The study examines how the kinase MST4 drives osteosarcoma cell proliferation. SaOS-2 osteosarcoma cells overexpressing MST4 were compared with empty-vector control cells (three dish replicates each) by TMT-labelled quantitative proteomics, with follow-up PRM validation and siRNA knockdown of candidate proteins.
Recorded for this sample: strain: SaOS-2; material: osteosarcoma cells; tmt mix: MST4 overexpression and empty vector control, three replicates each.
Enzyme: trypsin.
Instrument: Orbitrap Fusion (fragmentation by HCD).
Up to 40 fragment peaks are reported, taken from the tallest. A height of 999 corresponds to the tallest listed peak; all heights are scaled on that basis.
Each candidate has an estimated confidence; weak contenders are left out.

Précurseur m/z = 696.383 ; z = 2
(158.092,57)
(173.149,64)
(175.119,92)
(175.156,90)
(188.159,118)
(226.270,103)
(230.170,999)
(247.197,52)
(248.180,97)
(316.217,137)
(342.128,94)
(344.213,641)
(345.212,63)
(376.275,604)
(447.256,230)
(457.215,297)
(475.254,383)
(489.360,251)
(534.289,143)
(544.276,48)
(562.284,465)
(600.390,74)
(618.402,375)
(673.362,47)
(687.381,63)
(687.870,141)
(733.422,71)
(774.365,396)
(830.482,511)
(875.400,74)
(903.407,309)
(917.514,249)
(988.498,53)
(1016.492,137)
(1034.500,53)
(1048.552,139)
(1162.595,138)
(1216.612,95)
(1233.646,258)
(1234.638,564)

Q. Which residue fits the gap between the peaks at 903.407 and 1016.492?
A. For a gap of 113.085, the match is leucine or isoleucine (L/I), with residue mass 113.084.

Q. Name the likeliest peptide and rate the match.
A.
1) (tmt)-NMSPDEIK(tmt) | 99%

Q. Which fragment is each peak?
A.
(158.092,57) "?"
(173.149,64) "?"
(175.119,92) "?"
(175.156,90) "?"
(188.159,118) "?"
(226.270,103) "?"
(230.170,999) "cleaved tag"
(247.197,52) "?"
(248.180,97) "?"
(316.217,137) "a1"
(342.128,94) "int. PDE"
(344.213,641) "b1"
(345.212,63) "?"
(376.275,604) "y1"
(447.256,230) "a2"
(457.215,297) "?"
(475.254,383) "b2"
(489.360,251) "y2"
(534.289,143) "a3"
(544.276,48) "b3-H2O"
(562.284,465) "b3"
(600.390,74) "y3-H2O"
(618.402,375) "y3"
(673.362,47) "?"
(687.381,63) "parent-H2O++"
(687.870,141) "parent-NH3++"
(733.422,71) "?"
(774.365,396) "b5"
(830.482,511) "y5"
(875.400,74) "?"
(903.407,309) "b6"
(917.514,249) "y6"
(988.498,53) "a7"
(1016.492,137) "b7"
(1034.500,53) "?"
(1048.552,139) "y7"
(1162.595,138) "?"
(1216.612,95) "?"
(1233.646,258) "?"
(1234.638,564) "?"

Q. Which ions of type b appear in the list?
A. b1, b2, b3, b5, b6 and b7.

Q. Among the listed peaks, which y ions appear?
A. y1, y2, y3, y5, y6 and y7.

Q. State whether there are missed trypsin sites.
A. No site was missed.

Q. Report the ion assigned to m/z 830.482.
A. m/z 830.482 is identified as y5, representing the last 5 residues (PDEIK), charge 1+.